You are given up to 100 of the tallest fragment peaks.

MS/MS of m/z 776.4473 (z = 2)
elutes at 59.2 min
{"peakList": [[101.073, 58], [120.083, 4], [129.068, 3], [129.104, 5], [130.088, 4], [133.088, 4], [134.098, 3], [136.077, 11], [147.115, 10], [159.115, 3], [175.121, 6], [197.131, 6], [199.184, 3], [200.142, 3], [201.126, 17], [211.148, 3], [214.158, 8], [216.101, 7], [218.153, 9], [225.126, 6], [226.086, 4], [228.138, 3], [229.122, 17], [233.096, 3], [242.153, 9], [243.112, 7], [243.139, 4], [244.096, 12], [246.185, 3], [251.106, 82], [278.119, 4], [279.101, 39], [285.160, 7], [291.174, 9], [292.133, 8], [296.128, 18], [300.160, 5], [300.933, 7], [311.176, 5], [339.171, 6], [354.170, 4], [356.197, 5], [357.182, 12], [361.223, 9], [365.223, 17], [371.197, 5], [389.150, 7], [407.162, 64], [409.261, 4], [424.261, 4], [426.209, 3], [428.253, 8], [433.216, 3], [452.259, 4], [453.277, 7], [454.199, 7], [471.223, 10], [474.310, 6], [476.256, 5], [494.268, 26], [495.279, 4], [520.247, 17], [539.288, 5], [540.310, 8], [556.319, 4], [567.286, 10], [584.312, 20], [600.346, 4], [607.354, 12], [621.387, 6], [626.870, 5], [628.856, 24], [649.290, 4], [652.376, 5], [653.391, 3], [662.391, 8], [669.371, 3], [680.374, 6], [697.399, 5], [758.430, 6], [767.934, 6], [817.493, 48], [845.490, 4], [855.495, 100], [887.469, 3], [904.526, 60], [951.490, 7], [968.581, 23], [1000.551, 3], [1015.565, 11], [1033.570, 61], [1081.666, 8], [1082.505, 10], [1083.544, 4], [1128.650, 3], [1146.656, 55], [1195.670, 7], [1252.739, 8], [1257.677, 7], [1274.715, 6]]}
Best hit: DLAGNLLPHFISVR
Estimated probability: 99%
Molecular formula: C71H114N20O19 | Calculated monoisotopic mass: 1550.8569 Da | Precursor mass error: +14.9 ppm | Intensity explained: 28% | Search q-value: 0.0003 | Measured neutral mass: 1550.880 Da | Order taken from the database: D1-L2, P8-F10, S12-V13
Peak assignments: 175.121 = y1+, 361.223 = y3+, 474.310 = y4+, 855.495 = y7+, 428.253 = y7++, 968.581 = y8+, 1081.666 = y9+, 1252.739 = y11+, 626.870 = y11++, 662.391 = y12++, 229.122 = b2+, 300.160 = b3+, 357.182 = b4+, 471.223 = b5+, 584.312 = b6+, 697.399 = b7+, 339.171 = b4-H2O+, 454.199 = b5-NH3+, 567.286 = b6-NH3+, 680.374 = b7-NH3+, 201.126 = a2+, 556.319 = a6+, 767.934 = precursor-NH3++, 242.153 = internal-LAG, 243.112 = internal-AGN, 285.160 = internal-GNL, 356.197 = internal-LAGN, 495.279 = internal-LPHF, 120.083 = immonium F

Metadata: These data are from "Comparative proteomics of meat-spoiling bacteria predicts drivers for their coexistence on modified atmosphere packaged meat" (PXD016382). The sample: material: bacterial cells; medium: meat simulation medium; time: exponential growth phase. Digest: trypsin. Note that the data were acquired on Q Exactive HF-X with HCD fragmentation.